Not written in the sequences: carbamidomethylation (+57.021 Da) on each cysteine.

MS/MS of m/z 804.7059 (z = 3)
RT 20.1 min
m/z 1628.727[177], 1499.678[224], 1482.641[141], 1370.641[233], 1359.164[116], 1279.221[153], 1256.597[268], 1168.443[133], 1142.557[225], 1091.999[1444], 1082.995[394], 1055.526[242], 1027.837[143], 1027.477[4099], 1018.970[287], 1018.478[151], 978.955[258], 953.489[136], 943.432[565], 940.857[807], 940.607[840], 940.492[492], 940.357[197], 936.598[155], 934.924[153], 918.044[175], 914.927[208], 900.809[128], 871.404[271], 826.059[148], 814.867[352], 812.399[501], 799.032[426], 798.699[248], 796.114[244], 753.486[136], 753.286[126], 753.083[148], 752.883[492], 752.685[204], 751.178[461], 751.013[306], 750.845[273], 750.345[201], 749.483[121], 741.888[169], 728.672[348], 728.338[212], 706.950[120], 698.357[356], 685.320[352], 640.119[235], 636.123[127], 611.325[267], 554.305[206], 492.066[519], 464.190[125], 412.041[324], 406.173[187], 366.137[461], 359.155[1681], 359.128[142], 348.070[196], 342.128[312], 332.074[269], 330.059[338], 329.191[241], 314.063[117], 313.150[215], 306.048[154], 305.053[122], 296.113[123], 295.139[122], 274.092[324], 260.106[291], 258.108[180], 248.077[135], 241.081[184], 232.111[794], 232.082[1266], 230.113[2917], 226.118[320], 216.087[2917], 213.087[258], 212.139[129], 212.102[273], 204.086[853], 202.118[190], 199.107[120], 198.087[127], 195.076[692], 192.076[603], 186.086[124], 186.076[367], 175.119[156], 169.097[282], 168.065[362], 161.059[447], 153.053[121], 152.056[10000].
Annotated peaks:
- 175.12: y1+
- 202.12: a2+
- 212.10: b2-H2O+
- 213.09: b2-NH3+
- 226.12: PAG internal
- 230.11: b2+
- 313.15: PAGS internal
- 329.19: y3+
- 342.13: b3-NH3+
- 359.16: b3+
- 554.31: y5+
- 611.33: y6+
- 685.32: y20+++
- 698.36: y7+
- 728.34: y21+++
- 728.67: y21+++ isotope
- 750.35: y14++
- 750.85: y14++ isotope
- 798.70: precursor-H2O+++
- 799.03: precursor-NH3+++
- 812.40: y8+
- 814.87: y15++
- 871.40: y16++
- 914.93: y17++
- 934.92: y18-NH3++
- 940.49: y9+
- 943.43: y18++
- 978.96: y19++
- 1018.48: y20-H2O++
- 1018.97: y20-NH3++
- 1027.48: y20++
- 1055.53: y10+
- 1083.00: y21-H2O++
- 1092.00: y21++
- 1142.56: y11+
- 1256.60: y12+
- 1370.64: y13+
- 1482.64: y14-NH3+
- 1499.68: y14+
- 1628.73: y15+
Call: TQEPAGSLEENNSDKNSGPQGPR - near certain
Monoisotopic mass: 2411.0949 Da
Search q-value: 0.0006
Order not shown by the fragments: T1-Q2, P19-Q20, G21-P22

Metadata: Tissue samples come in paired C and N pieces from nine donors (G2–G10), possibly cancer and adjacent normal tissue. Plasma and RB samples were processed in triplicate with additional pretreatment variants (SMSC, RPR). For digestion, trypsin was used. Peptides were fragmented with HCD.